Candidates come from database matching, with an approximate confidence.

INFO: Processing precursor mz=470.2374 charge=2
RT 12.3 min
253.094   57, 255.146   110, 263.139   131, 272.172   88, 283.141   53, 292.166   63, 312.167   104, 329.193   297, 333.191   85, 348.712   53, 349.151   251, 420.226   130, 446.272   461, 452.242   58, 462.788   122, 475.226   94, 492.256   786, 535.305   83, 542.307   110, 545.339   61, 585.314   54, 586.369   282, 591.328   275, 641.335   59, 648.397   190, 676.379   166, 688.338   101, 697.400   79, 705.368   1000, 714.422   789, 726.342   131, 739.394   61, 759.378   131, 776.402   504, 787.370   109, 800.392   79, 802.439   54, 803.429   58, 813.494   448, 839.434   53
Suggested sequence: YANVYGPR 0.99
Modified residues: none
Chemical formula: C43H62N12O12
Mass error: -0.8 ppm
Share of listed intensity explained: 50%
Backbone bonds with an ion: 6 of 7
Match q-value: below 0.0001
Residues the ladder does not order: P7-R8
Matched peaks:
y2-NH3	255.146
internal VY	263.139
y2	272.172
y3-NH3	312.167
y3	329.193
b3	349.151
y4-NH3	475.226
y4	492.256
y5	591.328
y6-NH3	688.338
y6	705.368
y7-NH3	759.378
y7	776.402

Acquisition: The sample was sourced from Myxococcus xanthus. The sample: material: cells; treatment: biotin 100 µM and cephalexin 35 µg/ml; time: 4 h; medium: 1% CTT liquid medium; extract: streptavidin enrichment of biotinylated proteins, on-bead tryptic digest. The proteins were cleaved with trypsin. MS/MS on Orbitrap Exploris 480, fragmentation by HCD.